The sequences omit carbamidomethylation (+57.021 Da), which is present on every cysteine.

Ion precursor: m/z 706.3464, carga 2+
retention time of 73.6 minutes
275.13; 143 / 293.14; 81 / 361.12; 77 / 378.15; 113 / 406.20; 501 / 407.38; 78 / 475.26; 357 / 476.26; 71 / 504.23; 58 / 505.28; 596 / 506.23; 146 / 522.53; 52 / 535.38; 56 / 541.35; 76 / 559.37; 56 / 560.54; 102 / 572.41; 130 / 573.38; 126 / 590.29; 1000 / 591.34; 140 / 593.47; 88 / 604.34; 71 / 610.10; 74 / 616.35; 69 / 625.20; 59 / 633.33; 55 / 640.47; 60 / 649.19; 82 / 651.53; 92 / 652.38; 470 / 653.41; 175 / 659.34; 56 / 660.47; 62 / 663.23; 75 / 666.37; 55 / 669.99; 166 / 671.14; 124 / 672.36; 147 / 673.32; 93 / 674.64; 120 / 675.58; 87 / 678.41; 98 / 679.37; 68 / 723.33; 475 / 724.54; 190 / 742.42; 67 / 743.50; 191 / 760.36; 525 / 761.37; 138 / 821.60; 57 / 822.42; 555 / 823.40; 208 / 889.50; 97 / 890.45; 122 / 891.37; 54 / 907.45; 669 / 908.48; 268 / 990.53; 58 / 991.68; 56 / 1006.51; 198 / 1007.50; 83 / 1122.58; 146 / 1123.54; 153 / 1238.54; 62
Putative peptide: (+42.01)-SYIVFAVDNADR, probability 99%
Mass error: +0.2 ppm | Explained intensity: 72% | Cleavages seen: 9 of 11 | From protein: TNase-like domain-containing protein (TCDM_04405, V5BL57) | Residues: 2-13 | Taxon: Trypanosoma cruzi | Order taken from the database: S1-Y2, D11-R12
Peak annotations:
275.13: b2-H2O
293.14: b2
361.12: y3
378.15: a3
406.20: b3
407.38: b3 isotope
475.26: y4
476.26: y4 isotope
505.28: b4
506.23: b4 isotope
560.54: y10++
590.29: y5
591.34: y5 isotope
652.38: b5
653.41: b5 isotope
672.36: y6-NH3
723.33: b6
742.42: y7-H2O
760.36: y7
761.37: y7 isotope
822.42: b7
823.40: b7 isotope
889.50: y8-H2O
890.45: y8-NH3
891.37: y8-NH3 isotope
907.45: y8
908.48: y8 isotope
1006.51: y9
1007.50: y9 isotope
1122.58: b10

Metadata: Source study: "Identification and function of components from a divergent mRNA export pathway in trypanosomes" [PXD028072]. The biological material was derived from Trypanosoma cruzi Dm28c. Conditions of this sample: strain: Dm28c; treatment: pull-down bait TcSub2. The proteins underwent trypsin digestion. Instrument | LTQ Orbitrap XL ETD. Fragment m/z values are accurate only to about 0.5.